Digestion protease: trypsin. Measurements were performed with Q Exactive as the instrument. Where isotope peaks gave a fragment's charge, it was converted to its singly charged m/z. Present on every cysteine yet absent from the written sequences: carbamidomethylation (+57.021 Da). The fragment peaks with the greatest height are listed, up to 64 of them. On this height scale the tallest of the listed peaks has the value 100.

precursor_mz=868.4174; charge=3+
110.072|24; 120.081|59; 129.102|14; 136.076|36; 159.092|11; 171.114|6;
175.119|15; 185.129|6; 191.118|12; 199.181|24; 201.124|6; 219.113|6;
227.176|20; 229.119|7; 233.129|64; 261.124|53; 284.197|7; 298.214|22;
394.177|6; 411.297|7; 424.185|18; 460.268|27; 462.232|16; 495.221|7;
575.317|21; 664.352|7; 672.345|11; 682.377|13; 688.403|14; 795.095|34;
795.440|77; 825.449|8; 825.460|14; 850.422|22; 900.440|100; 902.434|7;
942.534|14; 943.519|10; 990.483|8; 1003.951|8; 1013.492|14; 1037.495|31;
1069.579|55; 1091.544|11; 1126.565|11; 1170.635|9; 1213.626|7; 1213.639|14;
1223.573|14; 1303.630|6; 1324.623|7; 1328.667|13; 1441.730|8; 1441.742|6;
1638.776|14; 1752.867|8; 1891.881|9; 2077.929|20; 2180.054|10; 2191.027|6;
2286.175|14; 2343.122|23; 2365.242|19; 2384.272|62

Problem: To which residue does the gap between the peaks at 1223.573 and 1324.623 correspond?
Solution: The observed gap, 101.050, agrees with the residue mass of threonine (T), 101.048.

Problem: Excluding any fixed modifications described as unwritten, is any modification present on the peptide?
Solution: No, there is none to report.

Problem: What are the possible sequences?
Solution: PYYAEDIINSLTWHPMPDWVR 99%

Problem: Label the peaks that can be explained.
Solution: 175.119 y1 | 460.268 y3 | 672.345 y5 | 900.440 y7 | 1037.495 y8 | 1223.573 y9 | 1324.623 y10 | 1638.776 y13 | 990.483 y16^2+ | 2180.054 y18 | 2343.122 y19 | 261.124 b2 | 424.185 b3 | 495.221 b4 | 233.129 a2 | 110.072 immonium H | 136.076 immonium Y | 159.092 immonium W

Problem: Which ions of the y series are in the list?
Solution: y1, y3, y5, y7, y8, y9, y10, y13, y16, y18 and y19.

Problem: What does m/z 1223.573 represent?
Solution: The signal at m/z 1223.573 corresponds to y9, namely the last 9 residues (WHPMPDWVR), charge 1+.

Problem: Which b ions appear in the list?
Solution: b2, b3 and b4.